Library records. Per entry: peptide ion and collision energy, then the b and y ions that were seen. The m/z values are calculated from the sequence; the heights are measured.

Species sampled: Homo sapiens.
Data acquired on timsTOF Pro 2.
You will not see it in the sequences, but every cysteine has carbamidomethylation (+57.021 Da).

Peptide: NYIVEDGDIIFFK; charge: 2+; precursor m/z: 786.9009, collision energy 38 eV
278.114 100 b2
294.181 70 y2
391.198 81 b3
441.250 72 y3
490.266 47 b4
554.334 35 y4
619.309 48 b5
791.357 20 b7
839.466 43 y7
906.384 38 b8
954.493 49 y8
1083.536 40 y9
1182.604 34 y10
1295.688 67 y11

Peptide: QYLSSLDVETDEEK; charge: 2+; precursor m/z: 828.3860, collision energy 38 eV
292.129 100 b2
750.315 41 y6
807.388 68 b7
1035.499 59 b9
1077.495 40 y9
1164.527 34 y10
1251.574 78 b11

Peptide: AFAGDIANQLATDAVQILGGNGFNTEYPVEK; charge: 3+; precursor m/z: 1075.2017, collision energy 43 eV
276.155 63 y2
462.198 39 b5
472.277 100 y4
575.282 37 b6
635.340 59 y5
646.320 64 b7
760.362 42 b8
762.870 77 y14(2+)
764.383 65 y6
819.412 68 y15(2+)
865.430 7 y7
888.421 7 b9
979.473 61 y8
1001.505 39 b10
1072.542 49 b11
1126.542 46 y9
1168.592 58 y22(2+)
1173.590 59 b12
1183.563 26 y10
1297.606 44 y11
1325.161 17 y25(2+)
1354.627 50 y12
1411.649 48 y13
1458.722 32 b15
1524.733 20 y14
1586.781 48 b16
1699.865 28 b17

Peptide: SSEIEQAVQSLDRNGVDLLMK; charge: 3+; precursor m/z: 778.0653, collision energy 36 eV
278.153 57 y2
304.114 66 b3
417.198 68 b4
504.321 51 y4
546.241 48 b5
580.808 59 y10(2+)
637.350 65 y11(2+)
674.299 35 b6
680.866 100 y12(2+)
718.417 42 y6
744.896 75 y13(2+)
745.336 48 b7
775.438 21 y7
794.430 69 y14(2+)
829.948 33 y15(2+)
857.424 8 b16(2+)
889.481 26 y8
893.978 35 y16(2+)
958.499 58 y17(2+)
972.463 37 b9
1015.041 51 y18(2+)
1079.562 49 y19(2+)
1360.725 26 y12
1658.889 18 y15

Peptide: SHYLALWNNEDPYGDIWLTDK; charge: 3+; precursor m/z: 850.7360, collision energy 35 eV
262.140 52 y2
363.187 74 y3
388.162 76 b3
388.221 50 y6(2+)
476.271 79 y4
501.246 52 b4
550.270 65 b9(2+)
572.283 45 b5
604.303 88 y10(2+)
614.791 96 b10(2+)
661.817 71 y11(2+)
662.351 83 y5
672.304 100 b11(2+)
685.367 89 b6
720.831 53 b12(2+)
871.446 62 b7
890.462 23 y7
944.929 82 b16(2+)
947.483 53 y8
985.489 19 b8
1025.481 64 y17(2+)
1094.510 11 b18(2+)
1099.532 48 b9
1110.547 55 y9
1163.555 65 y19(2+)
1207.599 43 y10
1228.575 25 b10
1322.626 56 y11
1343.601 63 b11
1451.669 25 y12

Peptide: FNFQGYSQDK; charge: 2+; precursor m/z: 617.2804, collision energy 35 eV
262.119 62 b2
262.140 26 y2
390.198 26 y3
409.187 39 b3
477.230 42 y4
640.294 91 y5
697.315 27 y6
757.330 42 b6
825.374 100 y7
972.421 45 b8
972.442 26 y8
1086.485 23 y9

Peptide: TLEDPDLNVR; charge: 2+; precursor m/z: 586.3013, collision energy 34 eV
274.187 3 y2
344.182 20 b3
459.209 4 b4
501.314 15 y4
556.261 23 b5
616.341 20 y5
713.394 100 y6
828.421 18 y7
957.464 23 y8
1070.548 17 y9

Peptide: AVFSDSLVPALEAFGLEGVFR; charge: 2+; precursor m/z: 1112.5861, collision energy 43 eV
322.187 86 y2
607.272 89 b6
607.320 11 y5
720.356 63 b7
777.425 26 y7
819.425 100 b8
995.531 82 y9
1100.599 22 b11
1124.573 47 y10
1405.747 39 y13

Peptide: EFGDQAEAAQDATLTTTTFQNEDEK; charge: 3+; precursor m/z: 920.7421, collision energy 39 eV
276.155 88 y2
391.182 20 y3
449.167 59 b4
520.225 28 y4
556.249 71 y9(2+)
577.225 64 b5
634.268 62 y5
648.262 15 b6
762.326 21 y6
777.305 32 b7
799.881 100 y14(2+)
848.342 44 b8
909.395 67 y7
919.379 35 b9
1010.443 50 y8
1047.438 50 b10
1111.490 46 y9
1156.530 36 y21(2+)
1162.465 35 b11
1212.538 39 y10
1233.502 7 b12
1313.586 42 y11
1334.550 15 b13
1426.670 22 y12
1527.717 19 y13

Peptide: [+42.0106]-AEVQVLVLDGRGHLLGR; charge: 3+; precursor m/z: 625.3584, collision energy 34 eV
243.098 43 b2
342.166 38 b3
345.224 33 y3
433.259 34 y8(2+)
458.309 35 y4
470.225 17 b4
547.315 37 y10(2+)
569.293 48 b5
595.367 23 y5
596.849 58 y11(2+)
653.391 73 y12(2+)
682.377 20 b6
702.925 100 y13(2+)
766.955 11 y14(2+)
781.445 22 b7
816.489 39 y15(2+)
865.511 32 y8
881.010 22 y16(2+)
980.538 10 y9

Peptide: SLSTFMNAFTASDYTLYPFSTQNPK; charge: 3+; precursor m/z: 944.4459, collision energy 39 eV
288.155 95 b3
358.208 83 y3
541.269 77 y9(2+)
587.315 10 y5
667.312 100 b6
674.347 60 y6
781.355 75 b7
821.415 66 y7
852.392 12 b8
918.468 82 y8
999.460 85 b9
1081.531 81 y9
1194.615 53 y10
1316.107 10 y23(2+)

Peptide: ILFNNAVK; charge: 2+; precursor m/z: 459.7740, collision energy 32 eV
246.181 29 y2
317.218 50 y3
374.244 31 b3
431.261 19 y4
545.304 43 y5
692.373 96 y6
805.457 100 y7